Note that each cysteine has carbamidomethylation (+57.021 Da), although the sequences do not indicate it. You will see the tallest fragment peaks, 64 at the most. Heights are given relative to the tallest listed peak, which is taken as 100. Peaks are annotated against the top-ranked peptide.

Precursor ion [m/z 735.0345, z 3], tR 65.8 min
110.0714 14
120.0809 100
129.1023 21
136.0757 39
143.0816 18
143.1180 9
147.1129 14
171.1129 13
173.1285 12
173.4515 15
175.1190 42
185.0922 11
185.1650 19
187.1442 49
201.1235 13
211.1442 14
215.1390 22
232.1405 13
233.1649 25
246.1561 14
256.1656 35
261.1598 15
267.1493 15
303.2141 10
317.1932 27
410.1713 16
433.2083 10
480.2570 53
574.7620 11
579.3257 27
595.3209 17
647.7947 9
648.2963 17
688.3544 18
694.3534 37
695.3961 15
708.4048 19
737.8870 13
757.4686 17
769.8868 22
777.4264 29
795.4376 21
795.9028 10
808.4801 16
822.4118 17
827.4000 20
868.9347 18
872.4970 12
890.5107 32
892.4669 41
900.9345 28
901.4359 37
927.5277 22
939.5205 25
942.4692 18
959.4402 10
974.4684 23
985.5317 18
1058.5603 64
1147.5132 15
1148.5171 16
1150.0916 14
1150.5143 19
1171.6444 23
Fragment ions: 175.12: y1, 303.21: y2, 757.47: y6, 872.50: y7, 1058.56: y9, 1171.64: y10, 688.35: y12^2+, 769.89: y13^2+, 827.40: y14^2+, 900.93: y15^2+, 974.47: y16^2+, 143.08: b2, 256.17: b3, 737.89: y13-CH4SO^2+, 868.93: y15-CH4SO^2+, 942.47: y16-CH4SO^2+, 410.17: int. FFD, 120.08: imm. F, 136.08: imm. Y, 901.44: y15^2+ isotope
Match: AAIFFDYGM[Oxidation]IGEDNLNIKR, confident
Chemical formula: C99H151N25O30S | Theoretical neutral mass: 2202.0779 Da | Backbone bonds with an ion: 12 of 18 | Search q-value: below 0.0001 | From protein: Outer membrane protein assembly factor BamA (SMUL_0310, A0AA86E1C2) | Protein positions: 687-705 | Protein's organism: Sulfurospirillum multivorans | Order not fixed by the main ion series: G8-M9, G11-E12, N14-I17

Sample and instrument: Species listed for the study: Sulfurospirillum multivorans and Sulfurospirillum cavolei NBRC 109482. The sample: material: cells; extract: crude extract, short SDS gel cleanup. Protein digestion was performed with trypsin. Mass spectrometer Orbitrap Fusion, fragmentation HCD.